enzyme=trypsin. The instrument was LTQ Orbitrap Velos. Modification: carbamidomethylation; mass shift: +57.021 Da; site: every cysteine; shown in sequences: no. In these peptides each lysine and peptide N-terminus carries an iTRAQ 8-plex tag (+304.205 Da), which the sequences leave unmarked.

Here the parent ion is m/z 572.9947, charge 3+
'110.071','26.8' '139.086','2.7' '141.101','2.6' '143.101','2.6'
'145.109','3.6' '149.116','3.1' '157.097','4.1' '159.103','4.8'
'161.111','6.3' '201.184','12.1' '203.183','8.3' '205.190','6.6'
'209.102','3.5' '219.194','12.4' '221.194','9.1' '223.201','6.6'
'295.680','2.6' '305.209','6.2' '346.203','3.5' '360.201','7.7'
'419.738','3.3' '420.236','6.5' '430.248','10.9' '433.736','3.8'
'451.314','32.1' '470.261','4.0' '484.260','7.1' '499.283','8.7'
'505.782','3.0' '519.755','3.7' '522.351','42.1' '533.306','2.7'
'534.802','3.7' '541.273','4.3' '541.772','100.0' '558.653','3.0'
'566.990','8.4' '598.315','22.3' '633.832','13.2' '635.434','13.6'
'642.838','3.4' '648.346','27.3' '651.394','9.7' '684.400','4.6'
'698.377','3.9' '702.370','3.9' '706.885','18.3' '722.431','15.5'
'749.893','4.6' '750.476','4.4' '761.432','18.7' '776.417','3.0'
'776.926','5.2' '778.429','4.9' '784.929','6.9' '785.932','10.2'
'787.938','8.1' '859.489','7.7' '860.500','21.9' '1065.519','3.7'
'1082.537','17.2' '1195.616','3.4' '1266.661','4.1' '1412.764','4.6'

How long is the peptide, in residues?
9 residues long.

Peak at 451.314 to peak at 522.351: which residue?
Measured gap 71.037 versus residue mass 71.037: a match to alanine (A).

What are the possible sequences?
1. REEFTDLAK [0.99]

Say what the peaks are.
295.680 b2++; 305.209 cleaved tag; 360.201 b3++; 433.736 b4++; 451.314 y1; 484.260 b5++; 522.351 y2; 541.772 b6++; 566.990 parent-H2O+++; 598.315 b7++; 633.832 b8++; 635.434 y3; 702.370 b3-NH3; 1065.519 b6-NH3; 1082.537 b6; 1195.616 b7; 1266.661 b8

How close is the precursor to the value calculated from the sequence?
Referenced to the computed m/z of 572.9962, the error is -2.6 ppm.

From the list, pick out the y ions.
y1, y2 and y3.

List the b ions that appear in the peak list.
b2, b3, b4, b5, b6, b7 and b8.

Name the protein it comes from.
Elongation factor Ts, chloroplastic (tsf, Q9TK50), residues 89 to 97.